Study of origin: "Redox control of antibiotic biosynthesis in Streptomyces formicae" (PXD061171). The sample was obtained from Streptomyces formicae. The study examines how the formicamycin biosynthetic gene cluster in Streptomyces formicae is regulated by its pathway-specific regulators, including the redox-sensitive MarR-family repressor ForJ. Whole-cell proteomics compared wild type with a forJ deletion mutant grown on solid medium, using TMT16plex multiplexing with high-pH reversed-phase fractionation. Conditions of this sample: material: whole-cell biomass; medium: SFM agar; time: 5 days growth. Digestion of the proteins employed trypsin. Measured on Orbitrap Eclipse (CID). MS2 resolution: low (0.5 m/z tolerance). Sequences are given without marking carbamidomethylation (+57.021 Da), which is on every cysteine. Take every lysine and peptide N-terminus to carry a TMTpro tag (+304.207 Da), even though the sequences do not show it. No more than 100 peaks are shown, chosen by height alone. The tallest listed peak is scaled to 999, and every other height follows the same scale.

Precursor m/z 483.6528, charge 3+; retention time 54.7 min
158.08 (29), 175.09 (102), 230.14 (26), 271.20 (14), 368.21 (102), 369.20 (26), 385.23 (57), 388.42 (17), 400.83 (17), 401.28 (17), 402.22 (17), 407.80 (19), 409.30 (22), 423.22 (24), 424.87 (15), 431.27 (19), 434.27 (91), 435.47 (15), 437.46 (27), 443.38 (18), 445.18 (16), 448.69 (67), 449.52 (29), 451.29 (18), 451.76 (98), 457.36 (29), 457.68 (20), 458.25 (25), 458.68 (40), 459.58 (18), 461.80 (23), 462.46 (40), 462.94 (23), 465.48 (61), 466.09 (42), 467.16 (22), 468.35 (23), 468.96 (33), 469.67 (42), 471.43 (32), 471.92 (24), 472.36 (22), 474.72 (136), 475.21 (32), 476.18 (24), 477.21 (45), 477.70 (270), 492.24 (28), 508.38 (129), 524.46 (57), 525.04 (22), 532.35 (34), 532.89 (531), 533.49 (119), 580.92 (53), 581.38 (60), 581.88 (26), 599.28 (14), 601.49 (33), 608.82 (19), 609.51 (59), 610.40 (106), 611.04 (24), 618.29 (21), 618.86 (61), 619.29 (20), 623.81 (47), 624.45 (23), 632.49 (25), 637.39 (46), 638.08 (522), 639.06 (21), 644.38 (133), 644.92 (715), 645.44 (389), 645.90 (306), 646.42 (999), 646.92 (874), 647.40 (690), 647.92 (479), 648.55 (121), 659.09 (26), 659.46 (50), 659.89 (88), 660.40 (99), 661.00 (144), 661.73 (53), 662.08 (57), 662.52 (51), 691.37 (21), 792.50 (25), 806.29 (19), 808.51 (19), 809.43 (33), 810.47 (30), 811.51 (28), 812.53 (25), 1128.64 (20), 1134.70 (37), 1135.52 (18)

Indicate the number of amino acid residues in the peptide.
Residues: 7.

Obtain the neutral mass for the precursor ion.
1447.937 Da = 3 × (m/z − 1.00728).

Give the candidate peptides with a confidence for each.
EVVKPLR 98%

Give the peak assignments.
b4++	532.89
b6++	638.08
p-H2O+++	477.70
y6++	508.38
y1	175.09
y3-NH3	368.21
b1	434.27
b5++	581.38
y3	385.23
y3-NH3 isotope	369.20
b3	632.49
y4++	409.30
b1 isotope	435.47